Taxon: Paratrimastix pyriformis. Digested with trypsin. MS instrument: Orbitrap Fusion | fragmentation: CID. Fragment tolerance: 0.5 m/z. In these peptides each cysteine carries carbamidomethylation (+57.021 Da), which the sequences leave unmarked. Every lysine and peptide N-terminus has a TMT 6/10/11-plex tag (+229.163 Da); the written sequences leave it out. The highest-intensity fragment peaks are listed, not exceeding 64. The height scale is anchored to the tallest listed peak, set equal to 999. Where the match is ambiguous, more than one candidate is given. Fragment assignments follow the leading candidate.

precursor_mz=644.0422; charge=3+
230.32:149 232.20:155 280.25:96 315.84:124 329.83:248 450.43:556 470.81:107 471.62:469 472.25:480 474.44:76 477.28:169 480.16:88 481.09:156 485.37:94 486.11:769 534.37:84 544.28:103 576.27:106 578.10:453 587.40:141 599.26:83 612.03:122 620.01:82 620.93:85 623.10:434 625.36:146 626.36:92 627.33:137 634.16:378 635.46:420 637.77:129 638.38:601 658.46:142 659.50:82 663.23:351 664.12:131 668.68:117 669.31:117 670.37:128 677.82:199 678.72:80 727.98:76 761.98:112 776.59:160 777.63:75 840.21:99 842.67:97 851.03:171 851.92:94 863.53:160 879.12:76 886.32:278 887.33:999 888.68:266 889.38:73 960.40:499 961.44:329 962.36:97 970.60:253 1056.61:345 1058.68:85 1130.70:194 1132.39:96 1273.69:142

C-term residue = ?
It is arginine (R).

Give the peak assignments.
486.11 [b6^2+]; 638.38 [precursor-H2O^3+]; 450.43 [b5^2+]; 960.40 [y9]; 578.10 [b8^2+]; 634.16 [b9^2+]; 663.23 [y6]; 961.44 [y9 iso1]; 970.60 [b6]; 329.83 [b2^2+]; 677.82 [b10^2+]; 477.28 [y4]; 776.59 [y7]; 863.53 [y8]; 481.09 [y9^2+]; 625.36 [b9-H2O^2+]; 658.46 [b2]; 587.40 [b1]; 664.12 [y6 iso1]; 761.98 [b12-H2O^2+]; 576.27 [y5]; 842.67 [b4]; 534.37 [b7^2+]; 777.63 [y7 iso1]

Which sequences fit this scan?
KAPSGAPSISVSQSR
Estimated confidence: 99%

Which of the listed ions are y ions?
y4, y5, y6, y7, y8 and y9.

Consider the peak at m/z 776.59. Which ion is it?
Ion: y7. m/z: 776.59. Corresponds to the last 7 residues (ISVSQSR), charge 1+.

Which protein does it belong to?
THO complex subunit 2 (PAPYR_1167, A0ABQ8US96), residues 15 to 29.